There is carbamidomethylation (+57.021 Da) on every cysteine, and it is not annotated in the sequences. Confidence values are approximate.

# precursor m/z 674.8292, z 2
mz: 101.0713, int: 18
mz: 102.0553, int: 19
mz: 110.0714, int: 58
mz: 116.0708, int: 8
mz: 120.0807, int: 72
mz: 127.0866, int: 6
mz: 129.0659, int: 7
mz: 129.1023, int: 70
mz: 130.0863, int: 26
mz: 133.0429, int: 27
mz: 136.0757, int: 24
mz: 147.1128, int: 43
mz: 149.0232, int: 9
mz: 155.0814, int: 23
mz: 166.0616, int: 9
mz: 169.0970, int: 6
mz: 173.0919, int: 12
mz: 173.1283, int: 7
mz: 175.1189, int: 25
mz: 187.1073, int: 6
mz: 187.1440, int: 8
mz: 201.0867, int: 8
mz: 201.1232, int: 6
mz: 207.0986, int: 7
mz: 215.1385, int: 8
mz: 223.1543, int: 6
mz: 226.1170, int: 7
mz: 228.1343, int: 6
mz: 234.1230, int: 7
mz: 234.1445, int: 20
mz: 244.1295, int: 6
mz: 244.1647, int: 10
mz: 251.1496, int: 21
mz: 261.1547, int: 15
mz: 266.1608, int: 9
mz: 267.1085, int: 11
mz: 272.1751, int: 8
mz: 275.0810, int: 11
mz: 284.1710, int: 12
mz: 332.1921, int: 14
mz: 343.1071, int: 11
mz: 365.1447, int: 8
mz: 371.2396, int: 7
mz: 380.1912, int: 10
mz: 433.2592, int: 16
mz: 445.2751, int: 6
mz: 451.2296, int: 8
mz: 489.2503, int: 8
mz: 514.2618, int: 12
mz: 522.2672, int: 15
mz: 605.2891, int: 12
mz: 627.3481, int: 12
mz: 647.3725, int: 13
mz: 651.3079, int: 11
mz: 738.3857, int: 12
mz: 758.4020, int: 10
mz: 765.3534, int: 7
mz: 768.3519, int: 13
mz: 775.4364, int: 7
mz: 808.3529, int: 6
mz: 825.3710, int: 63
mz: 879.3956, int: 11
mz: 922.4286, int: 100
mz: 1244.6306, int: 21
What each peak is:
y1 +K	147.1128
y2 +N	261.1547
y3 +A	332.1921
y4 +L	445.2751
y6 +TT	647.3725
y7 +Q	775.4364
b2 +EA	201.0867
y1-H2O	129.1023
y1-NH3	130.0863
y2-NH3	244.1295
y7-NH3	758.4020
b3-H2O	343.1071
a1	102.0553
a2	173.0919
immonium Q	101.0713
immonium C(cam)	133.0429
Candidate peptides:
1. EACNVQTTLANK (99%)
Mods: only the fixed ones; Formula: C54H93N17O21S; Calculated mass: 1347.6453 Da; Precursor error: -1.1 ppm; Matched intensity: 29%; Order not fixed by the main ion series: E1-A2, C3-V5

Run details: The specimen is from Schistosoma mansoni. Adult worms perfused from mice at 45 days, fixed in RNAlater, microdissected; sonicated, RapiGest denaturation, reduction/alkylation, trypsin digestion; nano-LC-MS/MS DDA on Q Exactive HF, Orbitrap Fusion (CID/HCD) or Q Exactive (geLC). Sample details: material: male posterior third (back end); time: adult, 45 days after mouse infection; sex: male. Protease used: trypsin.